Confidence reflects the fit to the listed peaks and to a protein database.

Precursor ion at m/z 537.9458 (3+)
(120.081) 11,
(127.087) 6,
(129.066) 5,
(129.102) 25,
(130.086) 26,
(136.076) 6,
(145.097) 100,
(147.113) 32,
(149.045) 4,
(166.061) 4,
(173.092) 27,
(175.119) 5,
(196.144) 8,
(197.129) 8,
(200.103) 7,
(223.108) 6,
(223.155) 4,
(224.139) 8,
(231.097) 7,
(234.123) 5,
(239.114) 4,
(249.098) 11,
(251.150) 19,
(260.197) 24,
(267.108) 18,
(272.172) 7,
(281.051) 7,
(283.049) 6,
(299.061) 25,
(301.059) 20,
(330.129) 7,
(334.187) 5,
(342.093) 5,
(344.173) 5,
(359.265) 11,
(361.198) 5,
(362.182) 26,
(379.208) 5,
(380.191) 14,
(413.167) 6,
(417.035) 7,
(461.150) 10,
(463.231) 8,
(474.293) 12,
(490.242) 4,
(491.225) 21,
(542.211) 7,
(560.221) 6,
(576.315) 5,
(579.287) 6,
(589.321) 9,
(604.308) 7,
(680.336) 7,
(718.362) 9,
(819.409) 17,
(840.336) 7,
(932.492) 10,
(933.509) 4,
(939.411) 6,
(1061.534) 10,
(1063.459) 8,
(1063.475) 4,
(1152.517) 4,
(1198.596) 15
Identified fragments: y1-H2O = 129.102; y1-NH3 = 130.086; a2 = 145.097; y1 = 147.113; b2 = 173.092; int AQ = 200.103; int LH-CO = 223.155; int TE = 231.097; int HE-CO = 239.114; int HE-H2O = 249.098; int LH = 251.150; y2 = 260.197; int HE = 267.108; int DDV = 330.129; y3 = 359.265; int LHE-H2O = 362.182; int QLH = 379.208; int LHE = 380.191; int TEDD = 461.150; y4 = 474.293; y5 = 589.321; b6 = 680.336; y6 = 718.362; y7 = 819.409; y8 = 932.492; y9 = 1061.534; y10 = 1198.596
Peptide matches:
* TAQLHEITEDDVIK (prob. 0.99)
Elemental formula: C69H114N18O26
Theoretical neutral mass: 1610.8152 Da
Precursor mass error: +0.3 ppm
Explained intensity: 63%
Bond coverage: 11 of 13
Protein match: Ribonuclease J (rnjA, A0A0B6AD46)
Location: 116-129
Taxon: Priestia megaterium

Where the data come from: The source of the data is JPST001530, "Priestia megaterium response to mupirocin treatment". The sample is from Priestia megaterium NBRC 15308 = ATCC 14581. Recorded for this sample: strain: NBRC 15308 (ATCC 14581). Proteins were subjected to digestion with trypsin. Spectrometer: Q Exactive.